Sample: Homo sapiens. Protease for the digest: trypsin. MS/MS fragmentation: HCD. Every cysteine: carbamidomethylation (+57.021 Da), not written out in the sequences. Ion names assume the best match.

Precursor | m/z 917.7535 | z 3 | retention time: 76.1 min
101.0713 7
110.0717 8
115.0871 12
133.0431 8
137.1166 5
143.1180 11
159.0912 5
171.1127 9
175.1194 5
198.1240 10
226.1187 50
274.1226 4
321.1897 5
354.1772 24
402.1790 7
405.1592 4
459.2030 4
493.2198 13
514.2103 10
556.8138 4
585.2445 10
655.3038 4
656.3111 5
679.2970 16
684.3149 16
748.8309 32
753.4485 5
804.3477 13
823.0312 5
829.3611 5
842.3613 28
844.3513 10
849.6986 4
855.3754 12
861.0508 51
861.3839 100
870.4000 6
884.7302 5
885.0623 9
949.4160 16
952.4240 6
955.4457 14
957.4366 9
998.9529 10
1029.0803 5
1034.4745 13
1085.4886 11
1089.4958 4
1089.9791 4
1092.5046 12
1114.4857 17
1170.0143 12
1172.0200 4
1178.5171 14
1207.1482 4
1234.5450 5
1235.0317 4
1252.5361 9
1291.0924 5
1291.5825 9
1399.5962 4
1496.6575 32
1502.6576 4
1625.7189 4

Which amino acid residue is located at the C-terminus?
Residue: arginine (R).

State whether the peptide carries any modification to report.
Negative.

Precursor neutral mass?
2750.239 Da = 3 × (m/z − 1.00728).

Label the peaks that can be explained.
101.0713 immonium Q, 110.0717 immonium H, 133.0431 immonium C(cam), 143.1180 a2, 159.0912 immonium W, 171.1127 b2, 175.1194 y1, 198.1240 PQ-CO internal, 226.1187 PQ internal, 274.1226 CL internal, 354.1772 PQQ internal, 402.1790 CLQ internal, 405.1592 PFC internal, 459.2030 QCAV internal, 493.2198 y4, 514.2103 PQQC internal, 585.2445 PQQCA internal, 655.3038 PFCHL internal, 679.2970 y5, 684.3149 b6, 748.8309 y11 2+, 804.3477 y12-NH3 2+, 842.3613 y6, 861.0508 y20 3+, 861.3839 y20 3+ M+1, 884.7302 y21 3+, 885.0623 y21 3+ M+1, 949.4160 y14 2+, 955.4457 y7, 998.9529 y15 2+, 1034.4745 y16 2+, 1092.5046 y8, 1114.4857 y17 2+, 1178.5171 y18 2+, 1252.5361 y9, 1399.5962 y10, 1496.6575 y11

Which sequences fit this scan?
VAPQQCAVCLQPFCHLYWGCTR
Confidence in the match: 99%